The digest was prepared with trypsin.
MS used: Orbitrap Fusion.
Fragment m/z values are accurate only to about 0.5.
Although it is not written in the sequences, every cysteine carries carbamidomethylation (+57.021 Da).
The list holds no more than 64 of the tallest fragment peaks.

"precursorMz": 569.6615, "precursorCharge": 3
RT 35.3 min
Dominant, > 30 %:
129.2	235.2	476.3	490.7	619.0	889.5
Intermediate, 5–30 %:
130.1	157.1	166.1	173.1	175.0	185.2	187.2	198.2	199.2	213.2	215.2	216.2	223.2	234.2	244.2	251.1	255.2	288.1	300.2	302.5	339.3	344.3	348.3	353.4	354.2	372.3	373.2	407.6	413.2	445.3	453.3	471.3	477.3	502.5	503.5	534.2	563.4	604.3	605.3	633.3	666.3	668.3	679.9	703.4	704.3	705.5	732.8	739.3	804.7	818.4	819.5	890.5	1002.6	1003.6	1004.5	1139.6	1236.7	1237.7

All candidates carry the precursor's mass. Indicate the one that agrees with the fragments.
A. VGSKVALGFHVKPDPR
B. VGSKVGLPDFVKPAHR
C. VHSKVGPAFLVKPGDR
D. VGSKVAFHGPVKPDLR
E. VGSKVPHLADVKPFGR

E, namely VGSKVPHLADVKPFGR. Ion matches (b and y): 10 for A, 12 for B, 5 for C, 14 for D and 23 for E.

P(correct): 99%
What each peak is: 619.0 = y11++; 476.3 = y4; 129.2 = a2; 889.5 = b9 or y8; 703.4 = y6; 1002.6 = y9; 353.4 = b7++; 604.3 = y5; 372.3 = b4; 818.4 = y7 or b8; 216.2 = a3; 477.3 = y4 iso1; 453.3 = b5-H2O; 471.3 = b5; 157.1 = b2; 175.0 = y1; 445.3 = y8++ or b9++; 705.5 = b7; 215.2 = y2-NH3; 668.3 = y12++; 1236.7 = y11; 1004.5 = b10; 344.3 = a4 or b7-H2O++; 1139.6 = y10; 804.7 = y15++; 413.2 = y11+++; 1003.6 = y9 iso1; 302.5 = y5++; 244.2 = b3; 704.3 = y6 iso1; 732.8 = y13++